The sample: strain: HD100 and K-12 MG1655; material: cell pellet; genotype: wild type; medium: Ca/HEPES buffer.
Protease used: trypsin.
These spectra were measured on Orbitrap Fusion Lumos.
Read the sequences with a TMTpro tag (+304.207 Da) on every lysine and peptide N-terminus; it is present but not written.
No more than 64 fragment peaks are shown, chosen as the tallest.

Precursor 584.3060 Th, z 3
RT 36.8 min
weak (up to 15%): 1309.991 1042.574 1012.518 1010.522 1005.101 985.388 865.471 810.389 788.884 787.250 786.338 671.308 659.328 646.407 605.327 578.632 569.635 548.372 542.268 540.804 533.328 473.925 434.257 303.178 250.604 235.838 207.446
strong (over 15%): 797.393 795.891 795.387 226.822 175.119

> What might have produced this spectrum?
  EVLYRDETHER [0.99]

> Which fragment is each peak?
y1 = 175.119, y6 = 786.338, y5 = 671.308, b1 = 434.257, prec-NH3+++ = 578.632, y10++ = 659.328, b7++ = 605.327, y4 = 542.268, b6++ = 540.804, b2 = 533.328, b3 = 646.407

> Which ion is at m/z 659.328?
What appears at m/z 659.328 is y10++, namely the last 10 residues (VLYRDETHER), charge 2+.